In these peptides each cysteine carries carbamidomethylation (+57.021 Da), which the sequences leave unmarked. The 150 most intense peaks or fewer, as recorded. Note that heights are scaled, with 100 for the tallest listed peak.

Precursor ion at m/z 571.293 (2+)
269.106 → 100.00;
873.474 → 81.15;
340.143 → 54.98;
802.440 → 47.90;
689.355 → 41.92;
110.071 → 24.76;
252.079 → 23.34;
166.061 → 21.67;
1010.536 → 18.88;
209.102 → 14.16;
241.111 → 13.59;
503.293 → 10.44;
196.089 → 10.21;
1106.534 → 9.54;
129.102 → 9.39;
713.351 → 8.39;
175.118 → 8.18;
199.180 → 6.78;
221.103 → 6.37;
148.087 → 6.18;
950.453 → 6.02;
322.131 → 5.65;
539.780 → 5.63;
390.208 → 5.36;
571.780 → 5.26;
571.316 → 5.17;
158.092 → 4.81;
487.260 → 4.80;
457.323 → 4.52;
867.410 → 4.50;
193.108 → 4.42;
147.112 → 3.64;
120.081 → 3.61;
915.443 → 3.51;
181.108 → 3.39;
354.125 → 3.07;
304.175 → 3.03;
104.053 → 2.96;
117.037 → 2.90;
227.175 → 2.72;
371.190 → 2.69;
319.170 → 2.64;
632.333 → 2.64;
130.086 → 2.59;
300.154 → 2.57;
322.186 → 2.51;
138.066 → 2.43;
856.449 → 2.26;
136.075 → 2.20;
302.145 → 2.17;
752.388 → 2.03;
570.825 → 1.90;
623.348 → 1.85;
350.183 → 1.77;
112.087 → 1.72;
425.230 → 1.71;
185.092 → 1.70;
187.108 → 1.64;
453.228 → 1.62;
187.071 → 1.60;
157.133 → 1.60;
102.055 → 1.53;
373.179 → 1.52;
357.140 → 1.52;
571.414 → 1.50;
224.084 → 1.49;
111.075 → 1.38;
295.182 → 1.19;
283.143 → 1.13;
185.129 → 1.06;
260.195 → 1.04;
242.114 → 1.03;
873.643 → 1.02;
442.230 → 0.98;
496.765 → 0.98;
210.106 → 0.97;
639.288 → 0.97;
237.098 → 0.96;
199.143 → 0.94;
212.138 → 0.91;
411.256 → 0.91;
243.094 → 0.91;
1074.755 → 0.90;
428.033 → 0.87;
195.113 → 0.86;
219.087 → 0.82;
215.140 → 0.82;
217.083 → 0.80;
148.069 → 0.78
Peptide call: MHAIGEIASGR - very high, 99%
Calculated mass: 1140.5710 Da | Share of listed intensity explained: 70%
Identified fragments:
102.055	imm. E
104.053	imm. M
110.071	imm. H
111.075	imm. H 13C
112.087	imm. R-NH3
157.133	int AI-CO
158.092	y1-NH3
175.118	y1
181.108	int HA-CO
185.129	int AI
187.071	int GE
209.102	int HA
210.106	int HA 13C
241.111	a2
242.114	a2 13C
269.106	b2
300.154	int IGE
302.145	y3-NH3
319.170	y3
322.131	b3-H2O
322.186	int HAI
340.143	b3
371.190	int AIGE
373.179	y4-NH3
390.208	y4
425.230	a4
453.228	b4
496.765	y10-H2O²⁺
503.293	y5
632.333	y6
639.288	b6
689.355	y7
802.440	y8
856.449	y9-NH3
873.474	y9
1010.536	y10

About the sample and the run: Protease used: trypsin. Spectra from Q Exactive. Fragment peaks have been charge-reduced to 1+ wherever their charge could be determined.